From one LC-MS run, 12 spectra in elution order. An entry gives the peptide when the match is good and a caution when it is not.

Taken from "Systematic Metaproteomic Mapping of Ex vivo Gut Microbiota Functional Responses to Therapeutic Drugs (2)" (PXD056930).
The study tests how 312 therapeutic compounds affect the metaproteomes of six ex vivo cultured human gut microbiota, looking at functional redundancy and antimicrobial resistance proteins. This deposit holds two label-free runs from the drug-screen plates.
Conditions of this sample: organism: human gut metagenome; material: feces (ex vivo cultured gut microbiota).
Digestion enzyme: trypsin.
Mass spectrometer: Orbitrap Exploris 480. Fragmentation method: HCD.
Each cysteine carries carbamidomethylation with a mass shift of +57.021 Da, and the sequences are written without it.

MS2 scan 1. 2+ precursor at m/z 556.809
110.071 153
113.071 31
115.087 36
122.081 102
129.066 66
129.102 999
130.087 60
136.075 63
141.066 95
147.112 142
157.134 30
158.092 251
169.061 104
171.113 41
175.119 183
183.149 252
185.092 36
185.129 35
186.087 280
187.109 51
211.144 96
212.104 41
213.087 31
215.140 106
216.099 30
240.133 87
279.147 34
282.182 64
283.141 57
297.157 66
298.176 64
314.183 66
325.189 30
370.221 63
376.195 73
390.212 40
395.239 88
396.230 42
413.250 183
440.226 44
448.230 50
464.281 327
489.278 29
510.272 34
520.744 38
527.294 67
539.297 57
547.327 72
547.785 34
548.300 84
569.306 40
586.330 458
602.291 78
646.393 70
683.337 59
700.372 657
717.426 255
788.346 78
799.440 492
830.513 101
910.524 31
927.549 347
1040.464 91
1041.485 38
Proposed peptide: GQKVNPISNR
Estimated confidence: 0.99
Alternative assignments: none in contention
Backbone bonds with an ion: 7 of 9 | Measured neutral mass: 1111.603 Da
Peak annotations: 175.119 -> y1, 376.195 -> y3, 489.278 -> y4, 586.330 -> y5, 700.372 -> y6, 799.440 -> y7, 186.087 -> b2, 314.183 -> b3, 413.250 -> b4, 527.294 -> b5, 569.306 -> y5-NH3, 169.061 -> b2-NH3, 297.157 -> b3-NH3, 395.239 -> b4-H2O, 396.230 -> b4-NH3, 510.272 -> b5-NH3, 158.092 -> a2, 548.300 -> precursor-NH3++, 183.149 -> int(PI-CO), 211.144 -> int(PI), 212.104 -> int(NP), 298.176 -> int(PIS), 325.189 -> int(NPI)

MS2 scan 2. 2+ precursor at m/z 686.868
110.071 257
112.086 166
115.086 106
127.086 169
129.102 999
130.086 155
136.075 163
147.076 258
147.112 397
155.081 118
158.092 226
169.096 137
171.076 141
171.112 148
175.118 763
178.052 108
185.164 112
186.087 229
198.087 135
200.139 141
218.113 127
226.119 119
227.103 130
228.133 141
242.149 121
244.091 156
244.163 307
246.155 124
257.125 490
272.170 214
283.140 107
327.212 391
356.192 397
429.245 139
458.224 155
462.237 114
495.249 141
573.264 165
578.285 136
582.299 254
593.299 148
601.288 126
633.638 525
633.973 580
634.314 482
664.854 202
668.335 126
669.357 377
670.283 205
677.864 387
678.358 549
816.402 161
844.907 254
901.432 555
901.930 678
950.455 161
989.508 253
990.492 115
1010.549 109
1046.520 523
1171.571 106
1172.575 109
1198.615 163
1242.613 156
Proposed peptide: IGRGPGSGLGGTSTR
Estimated confidence: 0.90
Alternative assignments: none in contention
Backbone bonds with an ion: 6 of 14 | Measured neutral mass: 1371.721 Da
Peak annotations: 175.118 -> y1, 578.285 -> y6, 989.508 -> y11, 495.249 -> y11++, 1046.520 -> y12, 171.112 -> b2, 327.212 -> b3, 1010.549 -> b12, 1198.615 -> b14, 158.092 -> y1-NH3, 593.299 -> y13-NH3++, 1242.613 -> y14-NH3, 677.864 -> precursor-H2O++, 678.358 -> precursor-NH3++, 228.133 -> int(GLG), 112.086 -> immonium R-NH3

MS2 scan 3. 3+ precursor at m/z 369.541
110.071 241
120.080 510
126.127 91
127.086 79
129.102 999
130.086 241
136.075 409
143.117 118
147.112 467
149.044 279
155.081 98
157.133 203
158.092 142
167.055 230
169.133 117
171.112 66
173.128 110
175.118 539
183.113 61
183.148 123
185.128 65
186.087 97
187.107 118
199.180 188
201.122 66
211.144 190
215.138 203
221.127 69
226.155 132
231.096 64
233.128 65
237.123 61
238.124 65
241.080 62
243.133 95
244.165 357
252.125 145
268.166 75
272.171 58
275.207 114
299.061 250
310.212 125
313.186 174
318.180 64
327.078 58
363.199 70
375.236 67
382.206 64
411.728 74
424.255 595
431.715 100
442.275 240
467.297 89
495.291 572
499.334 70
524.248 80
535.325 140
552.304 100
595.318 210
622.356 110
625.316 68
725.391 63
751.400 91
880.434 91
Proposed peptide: LLEESPYKK
Estimated confidence: 0.99
Alternative assignments: none in contention
Backbone bonds with an ion: 6 of 8 | Measured neutral mass: 1105.601 Da
Peak annotations: 147.112 -> y1, 275.207 -> y2, 535.325 -> y4, 268.166 -> y4++, 622.356 -> y5, 751.400 -> y6, 880.434 -> y7, 129.102 -> y1-H2O, 130.086 -> y1-NH3, 431.715 -> y7-H2O++, 199.180 -> a2, 136.075 -> immonium Y

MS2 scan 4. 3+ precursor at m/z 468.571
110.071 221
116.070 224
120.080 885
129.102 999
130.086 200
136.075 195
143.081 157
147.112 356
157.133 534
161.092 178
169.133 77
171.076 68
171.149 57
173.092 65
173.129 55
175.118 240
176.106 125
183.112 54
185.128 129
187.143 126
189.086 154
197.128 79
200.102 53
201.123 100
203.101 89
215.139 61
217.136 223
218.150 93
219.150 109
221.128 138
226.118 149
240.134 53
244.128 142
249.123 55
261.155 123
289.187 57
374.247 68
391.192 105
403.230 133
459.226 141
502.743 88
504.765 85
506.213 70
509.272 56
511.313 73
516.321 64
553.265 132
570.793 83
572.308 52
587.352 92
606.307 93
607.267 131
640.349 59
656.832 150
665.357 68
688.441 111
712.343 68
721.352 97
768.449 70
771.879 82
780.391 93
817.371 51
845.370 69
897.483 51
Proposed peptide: LDKSDEEAINAAK
Estimated confidence: 0.90
Alternative assignments: none in contention
Backbone bonds with an ion: 6 of 12 | Measured neutral mass: 1402.691 Da
Peak annotations: 147.112 -> y1, 218.150 -> y2, 289.187 -> y3, 403.230 -> y4, 516.321 -> y5, 587.352 -> y6, 129.102 -> y1-H2O, 130.086 -> y1-NH3, 201.123 -> a2

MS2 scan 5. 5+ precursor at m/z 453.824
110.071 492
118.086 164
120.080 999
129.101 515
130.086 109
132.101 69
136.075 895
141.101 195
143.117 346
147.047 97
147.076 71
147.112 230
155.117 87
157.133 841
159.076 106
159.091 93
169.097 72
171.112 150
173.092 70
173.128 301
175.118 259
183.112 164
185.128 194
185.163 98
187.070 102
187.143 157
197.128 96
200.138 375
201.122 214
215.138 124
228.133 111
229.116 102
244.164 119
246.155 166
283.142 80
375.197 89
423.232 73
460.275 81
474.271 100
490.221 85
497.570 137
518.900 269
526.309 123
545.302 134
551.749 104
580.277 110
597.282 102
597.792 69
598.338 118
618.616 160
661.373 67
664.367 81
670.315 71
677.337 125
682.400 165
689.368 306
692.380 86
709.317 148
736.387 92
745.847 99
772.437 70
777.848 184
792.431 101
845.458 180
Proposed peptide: ALNLDAIHDTVHEM[+15.9949]AKDEAR
Estimated confidence: 0.99
Alternative assignments: none in contention
Backbone bonds with an ion: 10 of 19 | Measured neutral mass: 2264.084 Da
Peak annotations: 175.118 -> y1, 246.155 -> y2, 375.197 -> y3, 490.221 -> y4, 551.749 -> y9++, 709.317 -> y12++, 777.848 -> y13++, 518.900 -> y13+++, 580.277 -> y15+++, 618.616 -> y16+++, 185.128 -> b2, 745.847 -> y13-CH4SO++, 157.133 -> a2, 110.071 -> immonium H

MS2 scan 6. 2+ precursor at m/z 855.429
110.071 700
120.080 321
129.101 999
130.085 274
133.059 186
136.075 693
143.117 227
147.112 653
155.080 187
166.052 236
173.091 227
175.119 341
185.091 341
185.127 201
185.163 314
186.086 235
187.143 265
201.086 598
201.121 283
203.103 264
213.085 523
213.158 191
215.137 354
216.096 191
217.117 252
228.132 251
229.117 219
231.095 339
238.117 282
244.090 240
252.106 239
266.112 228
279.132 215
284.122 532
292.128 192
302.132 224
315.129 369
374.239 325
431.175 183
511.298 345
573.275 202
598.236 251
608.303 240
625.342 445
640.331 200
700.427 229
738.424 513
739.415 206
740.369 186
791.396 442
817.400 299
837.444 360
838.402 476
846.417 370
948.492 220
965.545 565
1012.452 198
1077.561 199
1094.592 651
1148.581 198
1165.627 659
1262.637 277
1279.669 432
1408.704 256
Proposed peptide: ETAENAENLLNHNLK
Estimated confidence: 0.99
Alternative assignments: none in contention
Backbone bonds with an ion: 11 of 14 | Measured neutral mass: 1708.843 Da
Peak annotations: 147.112 -> y1, 374.239 -> y3, 511.298 -> y4, 625.342 -> y5, 738.424 -> y6, 965.545 -> y8, 1094.592 -> y9, 1165.627 -> y10, 1279.669 -> y11, 640.331 -> y11++, 1408.704 -> y12, 740.369 -> y13++, 231.095 -> b2, 302.132 -> b3, 431.175 -> b4, 129.101 -> y1-H2O, 130.085 -> y1-NH3, 608.303 -> y5-NH3, 1077.561 -> y9-NH3, 1148.581 -> y10-NH3, 1262.637 -> y11-NH3, 213.085 -> b2-H2O, 284.122 -> b3-H2O, 598.236 -> b6-H2O, 203.103 -> a2, 846.417 -> precursor-H2O++, 155.080 -> int(TA-H2O), 173.091 -> int(TA), 186.086 -> int(NA), 201.086 -> int(AE), 216.096 -> int(EN-CO), 228.132 -> int(NL), 244.090 -> int(EN), 252.106 -> int(NH), 315.129 -> int(AEN), 110.071 -> immonium H

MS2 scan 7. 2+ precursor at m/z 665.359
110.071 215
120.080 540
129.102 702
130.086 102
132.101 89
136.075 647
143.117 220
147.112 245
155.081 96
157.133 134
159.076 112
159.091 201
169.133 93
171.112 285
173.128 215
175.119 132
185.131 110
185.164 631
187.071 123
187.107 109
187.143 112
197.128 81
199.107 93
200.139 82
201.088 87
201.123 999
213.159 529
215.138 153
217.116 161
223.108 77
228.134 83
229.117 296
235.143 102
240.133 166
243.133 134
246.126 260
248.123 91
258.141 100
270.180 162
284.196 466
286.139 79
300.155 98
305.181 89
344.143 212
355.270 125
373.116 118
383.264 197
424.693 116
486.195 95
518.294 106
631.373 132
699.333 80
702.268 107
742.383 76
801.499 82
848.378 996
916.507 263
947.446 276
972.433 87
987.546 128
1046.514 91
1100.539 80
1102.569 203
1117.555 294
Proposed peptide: LVAVVPCDITDK
Estimated confidence: 0.90
Alternative assignments: none in contention
Backbone bonds with an ion: 5 of 11 | Measured neutral mass: 1328.703 Da
Peak annotations: 147.112 -> y1, 848.378 -> y7, 424.693 -> y7++, 947.446 -> y8, 1046.514 -> y9, 1117.555 -> y10, 213.159 -> b2, 284.196 -> b3, 383.264 -> b4, 129.102 -> y1-H2O, 130.086 -> y1-NH3, 185.164 -> a2, 355.270 -> a4, 270.180 -> int(VAV), 373.116 -> int(PCD)

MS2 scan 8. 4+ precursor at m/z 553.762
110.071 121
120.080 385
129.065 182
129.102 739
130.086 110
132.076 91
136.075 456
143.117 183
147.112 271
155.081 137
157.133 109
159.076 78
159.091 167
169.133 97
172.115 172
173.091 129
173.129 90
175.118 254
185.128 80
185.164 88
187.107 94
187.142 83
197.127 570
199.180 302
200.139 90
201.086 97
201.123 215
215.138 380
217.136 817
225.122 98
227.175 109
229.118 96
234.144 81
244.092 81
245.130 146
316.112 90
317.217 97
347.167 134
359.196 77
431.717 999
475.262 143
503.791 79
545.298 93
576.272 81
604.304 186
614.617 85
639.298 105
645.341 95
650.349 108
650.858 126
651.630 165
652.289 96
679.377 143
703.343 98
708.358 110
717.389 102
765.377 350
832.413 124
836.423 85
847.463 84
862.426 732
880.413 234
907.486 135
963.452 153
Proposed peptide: EIQDSAYKWQMDIEKGDR
Estimated confidence: 0.99
Alternative assignments: none in contention
Backbone bonds with an ion: 11 of 17 | Measured neutral mass: 2211.019 Da
Peak annotations: 175.118 -> y1, 347.167 -> y3, 475.262 -> y4, 159.091 -> y4+++, 604.304 -> y5, 717.389 -> y6, 359.196 -> y6++, 832.413 -> y7, 963.452 -> y8, 639.298 -> y10++, 703.343 -> y11++, 576.272 -> y14+++, 614.617 -> y15+++, 225.122 -> b2-H2O, 215.138 -> a2, 136.075 -> immonium Y

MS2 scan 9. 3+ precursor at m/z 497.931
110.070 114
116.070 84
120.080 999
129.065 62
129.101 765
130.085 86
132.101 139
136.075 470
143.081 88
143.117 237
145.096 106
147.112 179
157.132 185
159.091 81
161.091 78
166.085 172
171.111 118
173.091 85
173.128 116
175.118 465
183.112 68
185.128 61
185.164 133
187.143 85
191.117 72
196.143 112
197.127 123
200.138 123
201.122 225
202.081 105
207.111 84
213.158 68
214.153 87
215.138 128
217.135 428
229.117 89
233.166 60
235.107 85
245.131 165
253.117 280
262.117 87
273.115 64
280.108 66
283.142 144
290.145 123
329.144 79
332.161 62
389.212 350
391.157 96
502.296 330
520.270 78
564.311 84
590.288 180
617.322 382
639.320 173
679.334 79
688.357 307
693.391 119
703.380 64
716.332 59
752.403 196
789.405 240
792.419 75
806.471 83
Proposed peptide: AKFNELTADLVDR
Estimated confidence: 0.99
Alternative assignments: none in contention
Backbone bonds with an ion: 9 of 12 | Measured neutral mass: 1490.771 Da
Peak annotations: 175.118 -> y1, 290.145 -> y2, 389.212 -> y3, 502.296 -> y4, 617.322 -> y5, 688.357 -> y6, 789.405 -> y7, 200.138 -> b2, 590.288 -> b5, 703.380 -> b6, 273.115 -> y2-NH3, 183.112 -> b2-NH3, 391.157 -> int(FNE), 120.080 -> immonium F

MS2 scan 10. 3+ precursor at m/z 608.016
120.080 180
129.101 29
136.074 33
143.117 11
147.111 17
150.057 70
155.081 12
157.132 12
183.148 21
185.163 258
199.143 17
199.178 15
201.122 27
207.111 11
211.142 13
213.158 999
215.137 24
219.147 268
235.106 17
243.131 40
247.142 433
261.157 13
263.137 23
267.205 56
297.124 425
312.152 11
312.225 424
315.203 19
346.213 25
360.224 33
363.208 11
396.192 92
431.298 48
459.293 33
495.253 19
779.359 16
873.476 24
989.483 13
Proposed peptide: QAAVLDNPFILLHDKK
Estimated confidence: 0.60
Alternative assignments: something else (confidence 0.40)
Measured neutral mass: 1821.026 Da
Peak annotations: 147.111 -> y1, 129.101 -> y1-H2O, 120.080 -> immonium F

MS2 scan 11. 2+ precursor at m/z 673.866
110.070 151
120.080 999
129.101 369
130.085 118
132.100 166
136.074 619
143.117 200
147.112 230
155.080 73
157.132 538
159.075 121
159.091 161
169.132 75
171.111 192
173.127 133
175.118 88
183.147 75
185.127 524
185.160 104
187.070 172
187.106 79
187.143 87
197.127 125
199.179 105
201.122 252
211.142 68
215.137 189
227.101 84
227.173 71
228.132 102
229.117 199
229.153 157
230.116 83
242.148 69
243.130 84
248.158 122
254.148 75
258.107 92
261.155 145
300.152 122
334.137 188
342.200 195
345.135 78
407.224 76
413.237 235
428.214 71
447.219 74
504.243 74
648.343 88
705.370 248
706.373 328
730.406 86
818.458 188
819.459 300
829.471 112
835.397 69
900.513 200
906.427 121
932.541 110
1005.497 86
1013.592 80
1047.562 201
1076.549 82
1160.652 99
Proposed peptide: DAFLAVQELVNK
Estimated confidence: 0.99
Alternative assignments: none in contention
Backbone bonds with an ion: 7 of 11 | Measured neutral mass: 1345.717 Da
Peak annotations: 147.112 -> y1, 261.155 -> y2, 730.406 -> y6, 829.471 -> y7, 900.513 -> y8, 1013.592 -> y9, 1160.652 -> y10, 187.070 -> b2, 334.137 -> b3, 447.219 -> b4, 129.101 -> y1-H2O, 130.085 -> y1-NH3, 159.075 -> a2, 342.200 -> int(ELV), 428.214 -> int(AVQE), 120.080 -> immonium F

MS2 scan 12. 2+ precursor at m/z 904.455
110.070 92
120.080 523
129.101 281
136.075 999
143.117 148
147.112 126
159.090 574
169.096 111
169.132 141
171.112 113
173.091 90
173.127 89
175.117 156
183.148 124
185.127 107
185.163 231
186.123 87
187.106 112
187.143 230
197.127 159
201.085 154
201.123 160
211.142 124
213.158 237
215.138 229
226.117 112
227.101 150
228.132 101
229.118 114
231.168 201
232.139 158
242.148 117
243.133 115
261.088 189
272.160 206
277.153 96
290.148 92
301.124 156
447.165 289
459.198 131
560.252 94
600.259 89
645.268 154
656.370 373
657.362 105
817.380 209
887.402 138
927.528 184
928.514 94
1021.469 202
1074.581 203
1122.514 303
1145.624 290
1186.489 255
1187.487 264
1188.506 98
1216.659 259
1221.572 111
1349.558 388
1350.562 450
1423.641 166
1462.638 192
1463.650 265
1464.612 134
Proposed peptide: AAMGNFAAFSAIPGVEVR
Estimated confidence: 0.90
Alternative assignments: none in contention
Backbone bonds with an ion: 6 of 17 | Measured neutral mass: 1806.895 Da
Peak annotations: 175.117 -> y1, 656.370 -> y6, 927.528 -> y9, 1074.581 -> y10, 1145.624 -> y11, 1216.659 -> y12, 645.268 -> b7-H2O, 120.080 -> immonium F